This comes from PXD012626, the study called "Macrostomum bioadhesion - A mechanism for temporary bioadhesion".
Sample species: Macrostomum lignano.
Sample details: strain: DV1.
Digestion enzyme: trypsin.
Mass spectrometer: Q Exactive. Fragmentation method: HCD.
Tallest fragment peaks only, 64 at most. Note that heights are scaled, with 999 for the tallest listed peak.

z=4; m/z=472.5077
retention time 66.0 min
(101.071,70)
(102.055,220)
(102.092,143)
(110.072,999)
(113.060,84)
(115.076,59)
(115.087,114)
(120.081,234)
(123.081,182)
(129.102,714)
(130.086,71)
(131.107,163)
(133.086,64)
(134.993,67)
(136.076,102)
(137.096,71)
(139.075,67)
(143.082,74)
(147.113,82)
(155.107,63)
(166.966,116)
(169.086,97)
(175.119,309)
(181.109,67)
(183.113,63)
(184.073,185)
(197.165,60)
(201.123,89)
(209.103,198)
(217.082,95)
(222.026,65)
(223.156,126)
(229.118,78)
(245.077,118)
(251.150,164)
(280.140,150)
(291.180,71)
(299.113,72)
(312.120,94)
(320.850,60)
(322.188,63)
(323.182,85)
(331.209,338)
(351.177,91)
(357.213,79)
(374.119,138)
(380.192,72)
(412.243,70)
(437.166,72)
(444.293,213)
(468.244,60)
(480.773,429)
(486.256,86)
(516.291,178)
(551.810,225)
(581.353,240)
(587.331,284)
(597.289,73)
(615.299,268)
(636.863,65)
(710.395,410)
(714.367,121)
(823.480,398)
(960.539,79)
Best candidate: KLDEEVAAAHLEHLGVR
Match probability: 99%
Modifications: none
Elemental formula: C82H135N25O26
Calculated monoisotopic mass: 1886.0010 Da
Precursor mass error: +0.4 ppm
Residues the ladder does not order: K1-D3, G15-V16
Peak labels:
(101.071,70) = ?
(102.055,220) = immonium E
(102.092,143) = ?
(110.072,999) = immonium H
(113.060,84) = ?
(115.076,59) = ?
(115.087,114) = int(AA-CO)
(120.081,234) = ?
(123.081,182) = ?
(129.102,714) = ?
(130.086,71) = ?
(131.107,163) = ?
(133.086,64) = ?
(134.993,67) = ?
(136.076,102) = ?
(137.096,71) = ?
(139.075,67) = ?
(143.082,74) = int(AA)
(147.113,82) = ?
(155.107,63) = ?
(166.966,116) = ?
(169.086,97) = ?
(175.119,309) = y1
(181.109,67) = int(AH-CO)
(183.113,63) = ?
(184.073,185) = ?
(197.165,60) = ?
(201.123,89) = int(LD-CO)
(209.103,198) = int(AH)
(217.082,95) = int(DE-CO)
(222.026,65) = ?
(223.156,126) = int(HL-CO)
(229.118,78) = int(LD)
(245.077,118) = int(DE)
(251.150,164) = int(HL)
(280.140,150) = int(AAH)
(291.180,71) = y5^2+
(299.113,72) = ?
(312.120,94) = ?
(320.850,60) = y8^3+
(322.188,63) = int(AHL)
(323.182,85) = ?
(331.209,338) = y3
(351.177,91) = int(AAAH)
(357.213,79) = b3
(374.119,138) = int(DEE)
(380.192,72) = int(HLE)
(412.243,70) = y7^2+
(437.166,72) = ?
(444.293,213) = y4
(468.244,60) = ?
(480.773,429) = y8^2+
(486.256,86) = b4
(516.291,178) = y9^2+
(551.810,225) = y10^2+
(581.353,240) = y5
(587.331,284) = y11^2+
(597.289,73) = b5-H2O
(615.299,268) = b5
(636.863,65) = y12^2+
(710.395,410) = y6
(714.367,121) = b6
(823.480,398) = y7
(960.539,79) = y8